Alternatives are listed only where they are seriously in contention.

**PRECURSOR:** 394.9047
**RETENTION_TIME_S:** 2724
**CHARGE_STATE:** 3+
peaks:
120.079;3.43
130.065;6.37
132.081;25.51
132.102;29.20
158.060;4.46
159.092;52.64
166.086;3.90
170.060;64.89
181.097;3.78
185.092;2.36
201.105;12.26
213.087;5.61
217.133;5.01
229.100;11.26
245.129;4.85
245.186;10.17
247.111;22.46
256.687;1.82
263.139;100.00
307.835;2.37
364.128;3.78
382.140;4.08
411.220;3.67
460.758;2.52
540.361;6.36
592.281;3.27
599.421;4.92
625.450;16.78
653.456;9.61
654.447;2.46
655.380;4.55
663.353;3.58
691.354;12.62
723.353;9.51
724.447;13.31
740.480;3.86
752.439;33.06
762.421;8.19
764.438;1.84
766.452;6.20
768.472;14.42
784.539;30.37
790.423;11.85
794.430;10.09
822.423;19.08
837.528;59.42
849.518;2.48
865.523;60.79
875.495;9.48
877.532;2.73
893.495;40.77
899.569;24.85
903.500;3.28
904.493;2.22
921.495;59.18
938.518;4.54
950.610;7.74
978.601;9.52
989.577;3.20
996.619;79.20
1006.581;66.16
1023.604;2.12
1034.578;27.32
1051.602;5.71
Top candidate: WPDGKRVVLL - 99%
Molecular formula: C56H91N15O13
Intensity explained: 35%
Bonds covered: 6 of 9
Source protein: S-adenosylhomocysteine hydrolase-like protein 1 (AHCYL1, O43865)
Residues whose order the peaks leave open: G4-K5, R6-V8
Peak annotations:
* 132.102 = y1+ +L
* 245.186 = y2+ +L
* 599.421 = y5+ +RVV
* 784.539 = y7+ +GK
* 899.569 = y8+ +D
* 996.619 = y9+ +P
* 938.518 = b8+
* 1051.602 = b9+ +L
* 978.601 = y9-H2O+
* 723.353 = b6-NH3+
* 822.423 = b7-NH3+
* 411.220 = b7-H2O++
* 921.495 = b8-NH3+
* 460.758 = b8-H2O++
* 1034.578 = b9-NH3+
* 1023.604 = a9+
* 159.092 = immonium W

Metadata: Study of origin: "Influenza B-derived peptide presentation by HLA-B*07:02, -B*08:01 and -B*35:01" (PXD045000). The sample analysed here came from Homo sapiens. Cryomilled cell lysis, HLA-I immunoaffinity purification with W6/32, acid elution, RP-HPLC fractionation pooled into 9 pools, iRT peptides spiked; DDA LC-MS/MS on Q Exactive Plus. Conditions of this sample: strain: C1R.B*07:02; material: B-lymphoblastoid cells; genotype: transfected with HLA-B*07:02; treatment: uninfected; extract: HLA class I peptides immunopurified with W6/32 antibody; fraction: pool 5. Protease: none.